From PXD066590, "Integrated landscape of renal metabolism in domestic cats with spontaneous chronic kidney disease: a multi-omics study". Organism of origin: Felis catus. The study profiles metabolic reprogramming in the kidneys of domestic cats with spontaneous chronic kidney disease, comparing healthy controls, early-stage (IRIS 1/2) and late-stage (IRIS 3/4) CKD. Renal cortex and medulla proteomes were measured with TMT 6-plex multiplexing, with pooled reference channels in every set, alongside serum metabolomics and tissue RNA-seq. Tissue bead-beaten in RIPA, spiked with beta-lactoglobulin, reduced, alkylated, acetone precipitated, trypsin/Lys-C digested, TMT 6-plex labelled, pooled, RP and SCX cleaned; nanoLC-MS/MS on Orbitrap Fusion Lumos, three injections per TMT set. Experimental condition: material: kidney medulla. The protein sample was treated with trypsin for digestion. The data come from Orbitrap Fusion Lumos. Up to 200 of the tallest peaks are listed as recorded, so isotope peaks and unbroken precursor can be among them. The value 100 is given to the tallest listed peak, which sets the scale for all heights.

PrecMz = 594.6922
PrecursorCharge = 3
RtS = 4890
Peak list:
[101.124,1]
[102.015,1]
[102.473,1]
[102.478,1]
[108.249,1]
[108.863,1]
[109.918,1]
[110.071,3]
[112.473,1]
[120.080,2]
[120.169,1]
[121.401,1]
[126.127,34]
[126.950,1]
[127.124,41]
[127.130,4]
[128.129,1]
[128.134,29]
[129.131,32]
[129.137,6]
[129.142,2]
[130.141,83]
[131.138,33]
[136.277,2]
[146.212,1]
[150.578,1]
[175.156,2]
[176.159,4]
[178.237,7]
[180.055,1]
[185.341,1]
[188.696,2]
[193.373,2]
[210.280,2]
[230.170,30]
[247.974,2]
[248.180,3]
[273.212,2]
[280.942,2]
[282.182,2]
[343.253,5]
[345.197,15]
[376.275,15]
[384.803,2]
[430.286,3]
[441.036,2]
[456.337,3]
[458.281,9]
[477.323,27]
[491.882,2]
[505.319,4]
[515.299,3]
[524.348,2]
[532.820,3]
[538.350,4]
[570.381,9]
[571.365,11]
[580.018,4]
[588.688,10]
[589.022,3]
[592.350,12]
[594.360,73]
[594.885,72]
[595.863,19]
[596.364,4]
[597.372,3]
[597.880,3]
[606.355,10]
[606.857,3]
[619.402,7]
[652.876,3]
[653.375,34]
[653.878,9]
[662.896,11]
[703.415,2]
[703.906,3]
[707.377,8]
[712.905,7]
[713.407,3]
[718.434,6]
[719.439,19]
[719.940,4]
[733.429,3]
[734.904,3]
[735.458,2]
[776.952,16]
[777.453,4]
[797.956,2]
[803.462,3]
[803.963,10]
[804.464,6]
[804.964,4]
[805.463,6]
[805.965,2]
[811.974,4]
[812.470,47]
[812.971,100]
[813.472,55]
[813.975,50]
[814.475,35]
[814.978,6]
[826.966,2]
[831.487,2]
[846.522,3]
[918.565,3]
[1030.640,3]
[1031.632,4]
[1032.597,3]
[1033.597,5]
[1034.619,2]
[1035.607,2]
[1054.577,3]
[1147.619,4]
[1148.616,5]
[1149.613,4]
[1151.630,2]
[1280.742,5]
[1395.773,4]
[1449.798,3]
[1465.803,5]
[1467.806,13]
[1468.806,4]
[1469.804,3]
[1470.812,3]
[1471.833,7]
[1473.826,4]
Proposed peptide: (tmt)-DLLFK(tmt)DDTK(tmt)
Estimated confidence: very high, 99%
Modifications: a TMT 6/10/11-plex tag on the N-terminus, a TMT 6/10/11-plex tag on K5 and a TMT 6/10/11-plex tag on K9
Molecular formula: C73[13C]12H139N14[15N]3O23
Calculated monoisotopic mass: 1781.0543 Da
Precursor error: +0.2 ppm
Share of listed intensity explained: 41%
Source protein: Serotransferrin (TF, A0ABI7XZV6)
Taxon: Felis catus
Neutral mass: 1781.055 Da
Peak assignments:
120.080 imm. F
126.127 reporter
127.124 reporter
127.130 reporter
128.129 reporter
128.134 reporter
129.131 reporter
129.137 reporter
129.142 reporter
130.141 reporter
131.138 reporter
230.170 cleaved tag
345.197 b1
376.275 y1
430.286 a2
458.281 b2
477.323 y2
532.820 y5(2+)
538.350 b5(2+)
571.365 b3
588.688 prec-18(3+)
589.022 prec-18(3+) M+1
592.350 y3
606.355 y6(2+)
606.857 y6(2+) M+1
653.375 b7(2+)
653.878 b7(2+) M+1
662.896 y7(2+)
703.906 b8(2+)
707.377 y4
718.434 b4
719.439 y8(2+)
719.940 y8(2+) M+1